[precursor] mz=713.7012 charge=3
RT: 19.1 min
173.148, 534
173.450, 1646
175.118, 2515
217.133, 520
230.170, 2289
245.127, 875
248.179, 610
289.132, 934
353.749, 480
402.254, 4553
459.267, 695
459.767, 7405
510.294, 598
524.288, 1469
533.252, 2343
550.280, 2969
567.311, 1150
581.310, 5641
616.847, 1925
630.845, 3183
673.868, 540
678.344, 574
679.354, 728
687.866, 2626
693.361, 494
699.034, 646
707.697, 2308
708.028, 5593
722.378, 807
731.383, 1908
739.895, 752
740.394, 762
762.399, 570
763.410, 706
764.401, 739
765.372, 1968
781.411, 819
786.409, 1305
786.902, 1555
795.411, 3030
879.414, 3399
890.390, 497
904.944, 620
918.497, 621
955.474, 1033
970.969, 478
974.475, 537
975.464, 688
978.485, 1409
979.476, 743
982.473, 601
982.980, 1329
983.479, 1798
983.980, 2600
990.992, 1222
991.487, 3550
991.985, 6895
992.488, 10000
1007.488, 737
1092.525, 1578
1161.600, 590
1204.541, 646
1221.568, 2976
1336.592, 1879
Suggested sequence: (+229.16)-TK(+229.16)DDENVNSQPFMR, 99%
Chemical formula: C85[13C]8H149N23[15N]2O30S
Monoisotopic mass: 2138.0832 Da
Matched intensity: 60%
Neutral mass: 2138.082 Da
Specificity: one end was not made by the enzyme
Order not fixed by the main ion series: K2-D3, P11-M13
Marked peaks: [(175.118, "y1"), (550.280, "y4"), (678.344, "y5"), (765.372, "y6"), (879.414, "y7"), (978.485, "y8"), (1092.525, "y9"), (1221.568, "y10"), (1336.592, "y11"), (904.944, "y13++"), (402.254, "b3++"), (459.767, "b4++"), (524.288, "b5++"), (581.310, "b6++"), (630.845, "b7++"), (687.866, "b8++"), (731.383, "b9++"), (795.411, "b10++"), (289.132, "y2-NH3"), (533.252, "y4-NH3"), (1204.541, "y10-NH3"), (679.354, "b8-NH3++"), (722.378, "b9-H2O++"), (786.409, "b10-H2O++"), (786.902, "b10-NH3++"), (974.475, "b13-NH3++"), (707.697, "p-H2O+++"), (708.028, "p-NH3+++"), (217.133, "int PF-CO"), (245.127, "int PF"), (230.170, "cleaved tag")]

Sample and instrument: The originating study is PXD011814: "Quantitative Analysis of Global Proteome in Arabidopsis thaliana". Sample: Arabidopsis thaliana. Sample details: material: seedling. enzyme=trypsin. Data were collected with HCD fragmentation on Q Exactive.